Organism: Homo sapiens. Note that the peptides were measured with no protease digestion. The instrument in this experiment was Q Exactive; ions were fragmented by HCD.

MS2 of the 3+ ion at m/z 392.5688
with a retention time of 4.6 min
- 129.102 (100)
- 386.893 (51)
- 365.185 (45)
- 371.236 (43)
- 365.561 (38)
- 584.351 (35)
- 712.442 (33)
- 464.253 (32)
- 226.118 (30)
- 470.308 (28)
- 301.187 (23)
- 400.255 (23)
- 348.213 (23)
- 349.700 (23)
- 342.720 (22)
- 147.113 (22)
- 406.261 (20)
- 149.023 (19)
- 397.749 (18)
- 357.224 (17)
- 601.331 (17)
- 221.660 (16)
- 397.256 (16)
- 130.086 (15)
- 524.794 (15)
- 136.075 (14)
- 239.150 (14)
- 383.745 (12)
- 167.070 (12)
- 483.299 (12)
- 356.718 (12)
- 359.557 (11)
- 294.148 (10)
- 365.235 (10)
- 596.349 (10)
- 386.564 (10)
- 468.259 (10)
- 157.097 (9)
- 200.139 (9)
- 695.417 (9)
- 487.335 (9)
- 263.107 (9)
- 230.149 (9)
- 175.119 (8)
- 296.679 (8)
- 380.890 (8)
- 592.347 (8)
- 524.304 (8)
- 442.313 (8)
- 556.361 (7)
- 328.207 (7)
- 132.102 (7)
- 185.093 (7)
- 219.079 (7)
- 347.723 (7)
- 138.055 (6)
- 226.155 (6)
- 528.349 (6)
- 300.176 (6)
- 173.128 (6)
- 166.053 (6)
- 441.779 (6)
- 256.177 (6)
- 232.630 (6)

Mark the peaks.
129.102 [y1-H2O] | 130.086 [y1-NH3] | 147.113 [y1] | 219.079 [internal AM[Oxidation]] | 230.149 [y2-CH4SO] | 232.630 [y4++] | 239.150 [b2-NH3] | 256.177 [b2] | 294.148 [y2] | 296.679 [y5++] | 301.187 [y3-CH4SO] | 347.723 [b6-H2O++] | 348.213 [b6-NH3++] | 357.224 [b3] | 365.185 [y3] | 371.236 [precursor-CH4SO+++] | 386.564 [precursor-H2O+++] | 386.893 [precursor-NH3+++] | 397.256 [b7-H2O++] | 397.749 [b7-NH3++] | 400.255 [y4-CH4SO] | 406.261 [b7++] | 441.779 [b8++] | 442.313 [a4] | 464.253 [y4] | 470.308 [b4] | 528.349 [y5-CH4SO] | 584.351 [b5] | 592.347 [y5] | 695.417 [b6-NH3] | 712.442 [b6]

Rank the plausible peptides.
1. VRTLNKVAM[Oxidation]K | confident, 99%

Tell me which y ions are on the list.
y1, y2, y3, y4 and y5.

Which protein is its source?
Coatomer subunit gamma-2 (COPG2, Q9UBF2), residues 308 to 317 (other genes whose proteins hold it: 1).